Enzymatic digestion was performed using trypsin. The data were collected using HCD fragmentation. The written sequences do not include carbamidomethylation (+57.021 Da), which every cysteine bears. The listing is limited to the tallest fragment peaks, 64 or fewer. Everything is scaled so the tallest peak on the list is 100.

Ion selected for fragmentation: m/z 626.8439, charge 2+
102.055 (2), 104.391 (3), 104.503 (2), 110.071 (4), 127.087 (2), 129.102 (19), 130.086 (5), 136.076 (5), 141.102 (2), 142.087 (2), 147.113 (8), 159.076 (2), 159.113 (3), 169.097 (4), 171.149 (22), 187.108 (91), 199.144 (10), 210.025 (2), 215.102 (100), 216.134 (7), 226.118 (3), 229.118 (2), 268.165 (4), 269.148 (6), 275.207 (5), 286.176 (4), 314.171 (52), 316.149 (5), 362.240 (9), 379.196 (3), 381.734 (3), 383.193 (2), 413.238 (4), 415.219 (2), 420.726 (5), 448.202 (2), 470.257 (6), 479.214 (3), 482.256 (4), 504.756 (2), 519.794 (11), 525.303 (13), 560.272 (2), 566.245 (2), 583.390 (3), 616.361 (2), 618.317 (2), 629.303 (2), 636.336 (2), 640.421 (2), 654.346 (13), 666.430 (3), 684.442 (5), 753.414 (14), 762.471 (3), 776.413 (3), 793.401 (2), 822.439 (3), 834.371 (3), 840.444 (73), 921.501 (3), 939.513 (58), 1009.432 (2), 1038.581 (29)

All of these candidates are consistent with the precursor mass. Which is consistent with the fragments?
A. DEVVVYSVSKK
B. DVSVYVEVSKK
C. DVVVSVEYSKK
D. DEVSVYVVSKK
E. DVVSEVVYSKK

Answer C: DVVVSVEYSKK. Matched fragment ions of the b and y series: 3 for A, 6 for B, 15 for C, 3 for D and 11 for E.

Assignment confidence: 99%
Peak identities:
immonium E: 102.06
y1-H2O: 129.10
y1-NH3: 130.09
immonium Y: 136.08
y1: 147.11
internal VV-CO: 171.15
a2: 187.11
internal VV: 199.14
b2: 215.10
internal SK: 216.13
internal VE: 229.12
y2: 275.21
a3: 286.18
b3: 314.17
internal SVE: 316.15
y3: 362.24
internal YSK: 379.20
b4: 413.24
internal VSVE: 415.22
y7++: 420.73
y8++: 470.26
internal SVEY: 479.21
b5-H2O: 482.26
y9++: 519.79
y4: 525.30
y5-H2O: 636.34
y5: 654.35
y6: 753.41
y7-H2O: 822.44
y7: 840.44
y8-H2O: 921.50
y8: 939.51
y9: 1038.58